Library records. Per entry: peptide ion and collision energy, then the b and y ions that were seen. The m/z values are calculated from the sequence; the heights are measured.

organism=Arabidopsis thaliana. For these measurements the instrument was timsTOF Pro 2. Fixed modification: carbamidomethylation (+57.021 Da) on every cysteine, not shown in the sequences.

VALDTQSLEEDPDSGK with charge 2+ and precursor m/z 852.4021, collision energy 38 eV
500.271 100 b5
503.246 99 y5
618.273 89 y6
628.330 62 b6
715.362 42 b7
747.316 68 y7
828.446 54 b8
876.358 85 y8
957.489 58 b9
989.442 91 y9
1076.474 63 y10
1086.531 25 b10
1201.558 38 b11
1204.533 57 y11
1305.580 17 y12
1420.607 54 y13
1500.670 13 b14

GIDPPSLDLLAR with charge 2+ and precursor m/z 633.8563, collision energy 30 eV
286.140 33 b3
359.240 26 y3
383.193 70 b4
472.324 20 y4
587.351 4 y5
787.467 27 y7
884.520 100 y8
908.472 26 b9
981.573 54 y9
1096.600 49 y10

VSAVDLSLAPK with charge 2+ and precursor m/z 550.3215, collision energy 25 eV
357.213 43 b4
428.287 100 y4
515.319 95 y5
628.403 44 y6
743.430 49 y7
842.498 63 y8
856.477 65 b9
913.535 94 y9
1000.567 53 y10

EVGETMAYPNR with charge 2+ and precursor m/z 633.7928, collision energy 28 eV
229.118 84 b2
386.215 53 y3
415.182 50 b4
516.230 60 b5
549.278 69 y4
620.315 66 y5
647.271 43 b6
751.356 100 y6
852.403 86 y7
881.371 38 b8
981.446 54 y8
1038.467 46 y9